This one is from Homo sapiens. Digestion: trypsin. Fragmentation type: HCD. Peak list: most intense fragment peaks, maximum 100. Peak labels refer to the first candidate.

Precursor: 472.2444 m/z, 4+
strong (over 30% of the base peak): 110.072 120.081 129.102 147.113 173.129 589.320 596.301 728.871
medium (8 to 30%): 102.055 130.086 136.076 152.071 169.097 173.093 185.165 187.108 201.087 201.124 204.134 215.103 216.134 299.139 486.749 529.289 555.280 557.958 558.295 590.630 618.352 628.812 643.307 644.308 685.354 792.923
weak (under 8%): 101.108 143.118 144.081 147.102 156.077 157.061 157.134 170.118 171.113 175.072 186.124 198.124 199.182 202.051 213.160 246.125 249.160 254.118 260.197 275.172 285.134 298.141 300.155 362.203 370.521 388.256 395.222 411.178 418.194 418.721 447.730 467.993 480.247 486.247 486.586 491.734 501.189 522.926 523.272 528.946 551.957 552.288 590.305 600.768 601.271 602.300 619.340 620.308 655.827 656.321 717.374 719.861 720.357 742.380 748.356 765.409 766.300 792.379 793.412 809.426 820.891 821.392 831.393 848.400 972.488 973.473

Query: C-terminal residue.
Lysine (K)

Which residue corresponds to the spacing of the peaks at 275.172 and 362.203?
Gap 87.031: serine (S), residue mass 87.032.

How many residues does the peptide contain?
Its length is 16 residues.

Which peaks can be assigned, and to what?
- 101.108: imm. K
- 110.072: imm. H
- 120.081: imm. F
- 129.102: y1-H2O
- 130.086: y1-NH3
- 136.076: imm. Y
- 147.113: y1
- 173.093: y4-NH3 2+
- 173.129: internal-SL-CO
- 186.124: y2-H2O
- 187.108: a2
- 198.124: internal-SK-H2O
- 201.124: internal-SL
- 204.134: y2
- 215.103: b2
- 216.134: internal-SK
- 275.172: y3
- 285.134: internal-FH
- 362.203: y4
- 370.521: y9 3+
- 418.194: internal-DSKS
- 418.721: y14 4+
- 486.247: y12 3+
- 486.749: y8 2+
- 528.946: y13 3+
- 555.280: y9 2+
- 557.958: y14 3+
- 558.295: y14 3+ M+1
- 596.301: y15 3+
- 628.812: y10 2+
- 685.354: y11 2+
- 719.861: y12-H2O 2+
- 720.357: y12-NH3 2+
- 728.871: y12 2+
- 792.923: y13 2+
- 809.426: y7
- 972.488: y8

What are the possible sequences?
VDSKSLFHYRQYSAGK
Est. probability: 0.99